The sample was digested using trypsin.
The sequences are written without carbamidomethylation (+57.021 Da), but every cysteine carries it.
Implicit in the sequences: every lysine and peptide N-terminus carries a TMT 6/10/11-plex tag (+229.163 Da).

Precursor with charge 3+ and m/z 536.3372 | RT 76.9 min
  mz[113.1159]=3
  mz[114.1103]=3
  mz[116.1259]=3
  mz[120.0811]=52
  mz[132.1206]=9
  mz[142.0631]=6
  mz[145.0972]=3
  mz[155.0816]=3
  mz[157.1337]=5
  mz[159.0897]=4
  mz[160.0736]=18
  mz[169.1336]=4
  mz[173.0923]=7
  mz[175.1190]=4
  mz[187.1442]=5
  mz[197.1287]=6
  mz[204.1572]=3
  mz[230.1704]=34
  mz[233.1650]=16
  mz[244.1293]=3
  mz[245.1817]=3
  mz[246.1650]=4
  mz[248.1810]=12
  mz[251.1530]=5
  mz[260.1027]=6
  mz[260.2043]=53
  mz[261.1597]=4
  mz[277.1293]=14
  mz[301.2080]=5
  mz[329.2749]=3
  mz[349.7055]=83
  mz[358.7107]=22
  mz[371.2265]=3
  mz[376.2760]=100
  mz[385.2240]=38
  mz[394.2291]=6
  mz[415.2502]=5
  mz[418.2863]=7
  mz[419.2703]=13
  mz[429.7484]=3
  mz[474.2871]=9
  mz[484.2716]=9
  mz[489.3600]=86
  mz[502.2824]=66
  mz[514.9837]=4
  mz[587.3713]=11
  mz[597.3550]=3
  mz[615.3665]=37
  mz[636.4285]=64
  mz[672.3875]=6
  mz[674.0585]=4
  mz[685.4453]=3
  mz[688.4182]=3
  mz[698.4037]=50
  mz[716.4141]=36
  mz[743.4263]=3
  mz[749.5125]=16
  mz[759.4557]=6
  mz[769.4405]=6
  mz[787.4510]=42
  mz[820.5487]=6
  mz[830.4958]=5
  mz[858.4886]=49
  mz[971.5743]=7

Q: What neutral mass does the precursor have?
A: The m/z less the proton mass (1.00728), all multiplied by 3, is 1605.990 Da.

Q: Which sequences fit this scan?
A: AGGSITAALFLK
ID confidence: 99%

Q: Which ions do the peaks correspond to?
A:
ion	m/z
y1	376.2760
y2	489.3600
b4	502.2824
y3	636.4285
imm. F	120.0811
b6-H2O	698.4037
b8	858.4886
b7	787.4510
b5	615.3665
b6	716.4141
cleaved tag	230.1704
y4	749.5125
int(LF-CO)	233.1650
a5	587.3713
a4	474.2871
b4-H2O	484.2716
int(TA)	173.0923
b9	971.5743
a7	759.4557
y5	820.5487
b7-H2O	769.4405
b3	415.2502
a8	830.4958
b1	301.2080
int(LF)	261.1597
int(TA-CO)	145.0972
int(TAA)	244.1293
y2++	245.1817
a6	688.4182
b5-H2O	597.3550
int(TA-H2O)	155.0816